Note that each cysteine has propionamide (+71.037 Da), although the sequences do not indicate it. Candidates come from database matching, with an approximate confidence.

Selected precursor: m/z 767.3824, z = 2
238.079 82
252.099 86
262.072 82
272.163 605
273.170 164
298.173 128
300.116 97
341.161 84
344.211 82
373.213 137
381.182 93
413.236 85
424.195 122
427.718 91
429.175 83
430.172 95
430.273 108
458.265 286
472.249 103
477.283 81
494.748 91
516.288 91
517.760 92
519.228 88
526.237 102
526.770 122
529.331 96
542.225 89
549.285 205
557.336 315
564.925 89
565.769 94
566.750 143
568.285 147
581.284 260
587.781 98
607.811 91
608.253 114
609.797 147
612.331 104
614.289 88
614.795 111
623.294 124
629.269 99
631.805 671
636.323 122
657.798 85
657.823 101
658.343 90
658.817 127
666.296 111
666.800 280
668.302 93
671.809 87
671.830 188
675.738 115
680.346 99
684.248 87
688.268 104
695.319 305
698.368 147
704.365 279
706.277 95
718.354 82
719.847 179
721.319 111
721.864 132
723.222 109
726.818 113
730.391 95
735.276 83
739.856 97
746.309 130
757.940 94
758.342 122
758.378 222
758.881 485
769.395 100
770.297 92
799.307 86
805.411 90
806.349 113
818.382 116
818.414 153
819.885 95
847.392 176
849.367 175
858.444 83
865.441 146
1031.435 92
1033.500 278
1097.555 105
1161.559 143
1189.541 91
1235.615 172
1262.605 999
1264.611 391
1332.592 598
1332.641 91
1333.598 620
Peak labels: 272.163 is y3 +PVG, 373.213 is y4 +T, 458.265 is b4, 557.336 is b5 +V, 704.365 is b6 +M[Oxidation], 818.414 is b7 +N, 1033.500 is b9 +SQ, 1161.559 is b10 +Q, 581.284 is b10++, 1262.605 is b11 +T, 631.805 is b11++, 680.346 is b12++ +P, 623.294 is b11-NH3++, 671.809 is b12-NH3++, 758.378 is p-H2O++, 758.881 is p-NH3++
Rank 1: KTEVVM[Oxidation]NSQQTPVG
Estimated confidence: secure, 99%
Calculated mass: 1532.7505 Da | Mass error: -0.1 ppm | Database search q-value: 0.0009 | Source protein: Paralemmin-1 (PALM, O75781) | Species: Homo sapiens | Neutral mass: 1532.750 Da

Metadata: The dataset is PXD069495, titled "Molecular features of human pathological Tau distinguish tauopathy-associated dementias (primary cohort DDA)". Biological source: Homo sapiens. The sample: material: cerebral cortex; clinical group: chronic traumatic encephalopathy; extract: sarkosyl-insoluble fraction. Digestion protease: trypsin. The measurements were made on timsTOF Pro.